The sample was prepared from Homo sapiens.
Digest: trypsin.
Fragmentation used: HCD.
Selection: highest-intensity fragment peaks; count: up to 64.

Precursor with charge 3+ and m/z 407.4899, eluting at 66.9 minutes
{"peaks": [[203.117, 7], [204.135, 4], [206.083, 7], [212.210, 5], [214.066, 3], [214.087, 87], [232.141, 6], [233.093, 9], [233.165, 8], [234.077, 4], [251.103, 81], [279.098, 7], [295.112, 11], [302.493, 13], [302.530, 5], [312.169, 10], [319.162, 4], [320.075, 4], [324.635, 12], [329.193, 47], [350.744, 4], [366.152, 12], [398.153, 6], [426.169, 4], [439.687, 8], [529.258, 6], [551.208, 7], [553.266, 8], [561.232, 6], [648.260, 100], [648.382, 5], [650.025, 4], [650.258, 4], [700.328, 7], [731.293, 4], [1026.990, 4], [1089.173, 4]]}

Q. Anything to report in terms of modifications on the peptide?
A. Yes, it has oxidation on M4 and cysteinylation on C6.

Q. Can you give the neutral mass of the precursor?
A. M = (m/z − 1.00728) × 3 = 1219.448 Da.

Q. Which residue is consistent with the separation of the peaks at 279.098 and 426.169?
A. Taking the difference yields 147.071, in agreement with phenylalanine (F), residue mass 147.068.

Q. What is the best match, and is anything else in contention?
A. DYFM(ox)PC(cys)PGR
How sure: 90%

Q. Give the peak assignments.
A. 232.141 (y2); 251.103 (a2); 279.098 (b2); 295.112 (internal-FM(ox)); 312.169 (y3-17); 320.075 (internal-PC(cys)); 324.635 (y5^2); 329.193 (y3); 366.152 (y6-64^2); 398.153 (y6^2); 426.169 (b3); 551.208 (y4); 648.260 (y5)

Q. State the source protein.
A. Hemopexin (HPX, P02790), residues 226 to 234.

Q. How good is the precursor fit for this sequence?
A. Error +1.5 ppm vs. calculated m/z 407.4893.

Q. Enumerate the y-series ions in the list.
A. y2, y3, y4, y5 and y6.